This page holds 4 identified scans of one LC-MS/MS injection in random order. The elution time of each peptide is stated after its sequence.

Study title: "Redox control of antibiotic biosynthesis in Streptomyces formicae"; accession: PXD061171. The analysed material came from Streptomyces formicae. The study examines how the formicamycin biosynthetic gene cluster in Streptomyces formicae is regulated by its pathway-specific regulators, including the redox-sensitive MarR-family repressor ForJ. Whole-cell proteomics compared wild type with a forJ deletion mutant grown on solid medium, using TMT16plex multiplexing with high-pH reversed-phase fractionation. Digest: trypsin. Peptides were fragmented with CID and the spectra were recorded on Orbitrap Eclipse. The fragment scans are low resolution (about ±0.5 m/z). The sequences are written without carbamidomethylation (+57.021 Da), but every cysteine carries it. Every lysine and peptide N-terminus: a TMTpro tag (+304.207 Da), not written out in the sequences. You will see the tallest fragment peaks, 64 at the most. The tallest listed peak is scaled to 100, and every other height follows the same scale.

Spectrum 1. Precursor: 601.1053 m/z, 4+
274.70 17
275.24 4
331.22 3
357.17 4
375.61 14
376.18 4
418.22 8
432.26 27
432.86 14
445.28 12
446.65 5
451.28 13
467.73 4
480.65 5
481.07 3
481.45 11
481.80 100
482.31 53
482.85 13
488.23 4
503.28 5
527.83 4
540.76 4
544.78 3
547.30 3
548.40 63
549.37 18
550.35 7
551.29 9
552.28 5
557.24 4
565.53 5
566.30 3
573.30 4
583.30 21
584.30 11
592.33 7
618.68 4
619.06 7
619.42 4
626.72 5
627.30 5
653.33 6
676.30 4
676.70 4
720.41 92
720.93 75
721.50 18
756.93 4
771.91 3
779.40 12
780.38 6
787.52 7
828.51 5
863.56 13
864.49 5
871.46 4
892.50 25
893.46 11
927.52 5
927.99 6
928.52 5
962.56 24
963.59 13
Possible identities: {"AGYGPLVPDPAGLLDLPK": "secure"}
Peaks accounted for:
274.70 17 y2^2
275.24 4 unknown
331.22 3 unknown
357.17 4 unknown
375.61 14 unknown
376.18 4 b1
418.22 8 unknown
432.26 27 b6^2
432.86 14 unknown
445.28 12 y5^2
446.65 5 unknown
451.28 13 y1
467.73 4 unknown
480.65 5 unknown
481.07 3 unknown
481.45 11 unknown
481.80 100 b7^2
482.31 53 unknown
482.85 13 unknown
488.23 4 unknown
503.28 5 unknown
527.83 4 unknown
540.76 4 unknown
544.78 3 unknown
547.30 3 unknown
548.40 63 y2
549.37 18 y2 M+1
550.35 7 unknown
551.29 9 unknown
552.28 5 unknown
557.24 4 unknown
565.53 5 unknown
566.30 3 unknown
573.30 4 unknown
583.30 21 unknown
584.30 11 unknown
592.33 7 unknown
618.68 4 unknown
619.06 7 unknown
619.42 4 unknown
626.72 5 unknown
627.30 5 unknown
653.33 6 b4
676.30 4 unknown
676.70 4 unknown
720.41 92 y11^2
720.93 75 unknown
721.50 18 unknown
756.93 4 b13^2
771.91 3 unknown
779.40 12 unknown
780.38 6 unknown
787.52 7 unknown
828.51 5 unknown
863.56 13 b6
864.49 5 b6 M+1
871.46 4 unknown
892.50 25 unknown
893.46 11 unknown
927.52 5 b16^2
927.99 6 unknown
928.52 5 unknown
962.56 24 b7
963.59 13 b7 M+1
Retention time: 101.8 min

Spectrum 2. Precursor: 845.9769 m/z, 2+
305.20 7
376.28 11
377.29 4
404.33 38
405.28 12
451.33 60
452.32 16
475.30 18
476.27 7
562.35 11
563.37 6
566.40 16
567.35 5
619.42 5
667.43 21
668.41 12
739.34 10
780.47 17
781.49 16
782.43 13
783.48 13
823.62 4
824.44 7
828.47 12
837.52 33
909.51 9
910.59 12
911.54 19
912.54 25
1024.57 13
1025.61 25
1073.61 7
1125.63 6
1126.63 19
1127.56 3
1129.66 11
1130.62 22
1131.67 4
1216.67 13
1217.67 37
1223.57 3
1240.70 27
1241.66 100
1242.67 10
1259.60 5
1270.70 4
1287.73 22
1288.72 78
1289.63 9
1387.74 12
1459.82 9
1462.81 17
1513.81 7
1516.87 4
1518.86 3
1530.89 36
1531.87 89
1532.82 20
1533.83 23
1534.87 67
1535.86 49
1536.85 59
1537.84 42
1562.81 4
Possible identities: {"VASGYELTDK": "secure"}
Peaks accounted for:
305.20 7 unknown
376.28 11 a1
377.29 4 unknown
404.33 38 b1
405.28 12 b1 M+1
451.33 60 y1
452.32 16 y1 M+1
475.30 18 b2
476.27 7 b2 M+1
562.35 11 b3
563.37 6 unknown
566.40 16 y2
567.35 5 y2 M+1
619.42 5 b4
667.43 21 y3
668.41 12 unknown
739.34 10 unknown
780.47 17 y4
781.49 16 unknown
782.43 13 unknown
783.48 13 unknown
823.62 4 unknown
824.44 7 unknown
828.47 12 unknown
837.52 33 unknown
909.51 9 y5
910.59 12 unknown
911.54 19 b6
912.54 25 unknown
1024.57 13 b7
1025.61 25 unknown
1073.61 7 unknown
1125.63 6 b8
1126.63 19 unknown
1127.56 3 unknown
1129.66 11 y7
1130.62 22 unknown
1131.67 4 unknown
1216.67 13 y8
1217.67 37 unknown
1223.57 3 unknown
1240.70 27 b9
1241.66 100 unknown
1242.67 10 unknown
1259.60 5 unknown
1270.70 4 y9-17
1287.73 22 y9
1288.72 78 unknown
1289.63 9 unknown
1387.74 12 unknown
1459.82 9 unknown
1462.81 17 unknown
1513.81 7 unknown
1516.87 4 unknown
1518.86 3 unknown
1530.89 36 unknown
1531.87 89 unknown
1532.82 20 unknown
1533.83 23 unknown
1534.87 67 unknown
1535.86 49 unknown
1536.85 59 unknown
1537.84 42 unknown
1562.81 4 unknown
Retention time: 64.2 min

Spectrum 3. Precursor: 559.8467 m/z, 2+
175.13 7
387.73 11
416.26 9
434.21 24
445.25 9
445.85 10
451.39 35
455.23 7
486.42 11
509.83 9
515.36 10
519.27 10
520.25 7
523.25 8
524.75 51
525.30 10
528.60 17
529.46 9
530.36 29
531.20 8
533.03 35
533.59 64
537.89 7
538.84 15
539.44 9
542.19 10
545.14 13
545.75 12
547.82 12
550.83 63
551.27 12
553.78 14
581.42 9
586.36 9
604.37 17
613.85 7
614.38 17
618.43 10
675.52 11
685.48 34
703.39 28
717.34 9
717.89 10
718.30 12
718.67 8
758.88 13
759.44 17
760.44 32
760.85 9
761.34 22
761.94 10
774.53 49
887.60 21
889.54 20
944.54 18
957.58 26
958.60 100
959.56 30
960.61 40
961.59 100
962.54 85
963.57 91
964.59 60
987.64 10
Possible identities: {"EVAVAIGR": "secure"}
Peaks accounted for:
175.13 7 y1
387.73 11 unknown
416.26 9 y4
434.21 24 b1
445.25 9 unknown
445.85 10 unknown
451.39 35 unknown
455.23 7 unknown
486.42 11 unknown
509.83 9 unknown
515.36 10 y5 or b2-18
519.27 10 unknown
520.25 7 unknown
523.25 8 unknown
524.75 51 unknown
525.30 10 unknown
528.60 17 unknown
529.46 9 unknown
530.36 29 unknown
531.20 8 unknown
533.03 35 unknown
533.59 64 unknown
537.89 7 unknown
538.84 15 unknown
539.44 9 unknown
542.19 10 unknown
545.14 13 unknown
545.75 12 unknown
547.82 12 unknown
550.83 63 prec-18^2
551.27 12 unknown
553.78 14 unknown
581.42 9 unknown
586.36 9 y6 or b3-18
604.37 17 b3
613.85 7 unknown
614.38 17 unknown
618.43 10 unknown
675.52 11 unknown
685.48 34 y7
703.39 28 b4
717.34 9 unknown
717.89 10 unknown
718.30 12 unknown
718.67 8 unknown
758.88 13 unknown
759.44 17 unknown
760.44 32 unknown
760.85 9 unknown
761.34 22 unknown
761.94 10 unknown
774.53 49 b5
887.60 21 b6
889.54 20 unknown
944.54 18 b7
957.58 26 unknown
958.60 100 unknown
959.56 30 unknown
960.61 40 unknown
961.59 100 unknown
962.54 85 unknown
963.57 91 unknown
964.59 60 unknown
987.64 10 unknown
Retention time: 57.6 min

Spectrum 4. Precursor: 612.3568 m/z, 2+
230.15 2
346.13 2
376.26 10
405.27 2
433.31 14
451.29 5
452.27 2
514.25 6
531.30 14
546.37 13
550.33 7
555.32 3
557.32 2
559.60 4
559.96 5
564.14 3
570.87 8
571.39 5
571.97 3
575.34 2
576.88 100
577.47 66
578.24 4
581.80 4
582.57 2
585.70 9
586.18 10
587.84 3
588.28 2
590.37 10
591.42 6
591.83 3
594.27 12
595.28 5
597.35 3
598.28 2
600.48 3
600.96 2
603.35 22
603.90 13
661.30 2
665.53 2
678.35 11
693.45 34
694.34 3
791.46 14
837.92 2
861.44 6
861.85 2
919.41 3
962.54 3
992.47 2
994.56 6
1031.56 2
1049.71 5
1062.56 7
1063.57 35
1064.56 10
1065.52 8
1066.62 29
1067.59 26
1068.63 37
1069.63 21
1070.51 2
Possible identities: {"QLFPATSR": "secure"}
Peaks accounted for:
230.15 2 unknown
346.13 2 y3-17
376.26 10 unknown
405.27 2 a1
433.31 14 b1
451.29 5 unknown
452.27 2 unknown
514.25 6 y5-17
531.30 14 y5
546.37 13 b2
550.33 7 unknown
555.32 3 unknown
557.32 2 unknown
559.60 4 unknown
559.96 5 unknown
564.14 3 unknown
570.87 8 unknown
571.39 5 unknown
571.97 3 unknown
575.34 2 unknown
576.88 100 unknown
577.47 66 unknown
578.24 4 unknown
581.80 4 unknown
582.57 2 unknown
585.70 9 unknown
586.18 10 unknown
587.84 3 unknown
588.28 2 unknown
590.37 10 unknown
591.42 6 unknown
591.83 3 unknown
594.27 12 unknown
595.28 5 unknown
597.35 3 unknown
598.28 2 unknown
600.48 3 unknown
600.96 2 unknown
603.35 22 prec-18^2
603.90 13 unknown
661.30 2 y6-17
665.53 2 a3
678.35 11 y6
693.45 34 b3
694.34 3 b3 M+1
791.46 14 y7
837.92 2 unknown
861.44 6 b5
861.85 2 unknown
919.41 3 unknown
962.54 3 b6
992.47 2 unknown
994.56 6 unknown
1031.56 2 b7-18
1049.71 5 b7
1062.56 7 unknown
1063.57 35 unknown
1064.56 10 unknown
1065.52 8 unknown
1066.62 29 unknown
1067.59 26 unknown
1068.63 37 unknown
1069.63 21 unknown
1070.51 2 unknown
Retention time: 62.1 min